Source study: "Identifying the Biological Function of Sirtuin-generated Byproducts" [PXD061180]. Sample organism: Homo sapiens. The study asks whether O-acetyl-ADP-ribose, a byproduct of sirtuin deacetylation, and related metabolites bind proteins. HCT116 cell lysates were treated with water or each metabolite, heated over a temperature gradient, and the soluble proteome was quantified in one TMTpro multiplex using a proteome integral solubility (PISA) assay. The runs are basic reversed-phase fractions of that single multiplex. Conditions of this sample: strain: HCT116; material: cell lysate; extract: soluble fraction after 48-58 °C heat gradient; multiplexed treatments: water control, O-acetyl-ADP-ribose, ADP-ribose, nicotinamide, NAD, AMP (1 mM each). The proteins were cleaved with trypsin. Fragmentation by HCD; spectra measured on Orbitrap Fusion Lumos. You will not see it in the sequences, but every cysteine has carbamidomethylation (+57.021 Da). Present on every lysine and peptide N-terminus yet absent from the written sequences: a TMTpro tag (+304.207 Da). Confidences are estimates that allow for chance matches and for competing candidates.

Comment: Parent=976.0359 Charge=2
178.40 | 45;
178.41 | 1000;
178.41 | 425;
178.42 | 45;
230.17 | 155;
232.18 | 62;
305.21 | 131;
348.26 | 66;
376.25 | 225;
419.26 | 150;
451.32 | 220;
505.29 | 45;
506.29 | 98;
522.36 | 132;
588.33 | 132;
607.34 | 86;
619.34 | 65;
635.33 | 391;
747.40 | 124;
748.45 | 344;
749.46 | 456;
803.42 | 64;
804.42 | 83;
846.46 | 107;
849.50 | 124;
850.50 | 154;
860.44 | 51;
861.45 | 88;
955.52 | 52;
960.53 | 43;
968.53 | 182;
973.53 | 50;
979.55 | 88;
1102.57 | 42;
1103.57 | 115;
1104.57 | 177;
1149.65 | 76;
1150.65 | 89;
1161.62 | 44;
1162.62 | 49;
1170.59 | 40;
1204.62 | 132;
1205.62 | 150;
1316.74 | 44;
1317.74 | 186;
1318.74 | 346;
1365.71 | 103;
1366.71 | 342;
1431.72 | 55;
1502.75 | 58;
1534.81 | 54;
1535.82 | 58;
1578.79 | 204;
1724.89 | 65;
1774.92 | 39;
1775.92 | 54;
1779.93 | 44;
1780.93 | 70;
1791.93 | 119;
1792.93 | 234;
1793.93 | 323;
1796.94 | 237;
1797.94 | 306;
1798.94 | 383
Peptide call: NSEPAGLETPEAK 99%
Modified residues: only the fixed ones; Theoretical neutral mass: 1950.0555 Da; Precursor error: +0.9 ppm; Explained intensity: 21%; Protein match: Bifunctional glutamate/proline--tRNA ligase (EPRS1, P07814); Position in protein: 890-902; Protein's organism: Homo sapiens
Ions assigned: [(305.21, "intact tag"), (419.26, "b1"), (451.32, "y1"), (506.29, "b2"), (522.36, "y2"), (607.34, "a3"), (635.33, "b3"), (748.45, "y4"), (803.42, "b5"), (849.50, "y5"), (860.44, "b6"), (955.52, "b7-H2O"), (960.53, "y6-H2O"), (973.53, "b7"), (1102.57, "b8"), (1316.74, "y10")]